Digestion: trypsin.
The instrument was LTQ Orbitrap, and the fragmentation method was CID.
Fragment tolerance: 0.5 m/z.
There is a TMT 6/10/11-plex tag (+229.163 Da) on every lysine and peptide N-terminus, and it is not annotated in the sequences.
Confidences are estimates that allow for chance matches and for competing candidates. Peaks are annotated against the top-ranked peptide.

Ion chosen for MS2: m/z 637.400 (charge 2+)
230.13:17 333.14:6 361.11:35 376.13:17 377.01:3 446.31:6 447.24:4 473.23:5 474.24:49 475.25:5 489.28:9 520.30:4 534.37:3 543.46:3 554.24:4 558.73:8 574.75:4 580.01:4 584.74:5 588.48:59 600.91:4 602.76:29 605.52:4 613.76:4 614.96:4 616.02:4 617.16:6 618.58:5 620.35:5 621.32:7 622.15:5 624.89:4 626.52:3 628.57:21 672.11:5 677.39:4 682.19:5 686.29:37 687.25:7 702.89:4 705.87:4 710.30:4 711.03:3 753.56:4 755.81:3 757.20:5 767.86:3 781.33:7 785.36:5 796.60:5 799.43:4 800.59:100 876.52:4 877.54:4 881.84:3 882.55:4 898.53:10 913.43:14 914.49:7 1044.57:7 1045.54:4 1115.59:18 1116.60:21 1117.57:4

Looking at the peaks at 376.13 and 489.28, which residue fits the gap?
A difference of 113.15 is observed; it matches leucine or isoleucine (L/I), residue mass 113.08.

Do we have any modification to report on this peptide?
No modification to report.

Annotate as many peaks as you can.
800.59 y5 | 588.48 y3 | 474.24 b2 | 686.29 b4 | 361.11 b1 | 628.57 p-H2O^2 | 376.13 y1 | 913.43 y6 | 898.53 b6 | 489.28 y2 | 687.25 b4 13C | 914.49 y6 13C | 333.14 a1 | 446.31 a2 | 475.25 b2 13C | 785.36 b5 | 377.01 y1 13C

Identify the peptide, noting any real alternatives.
MLPDVLK [95%]

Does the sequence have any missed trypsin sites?
None were missed.

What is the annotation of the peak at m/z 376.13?
m/z 376.13: y1, the last residue (K), charge 1+.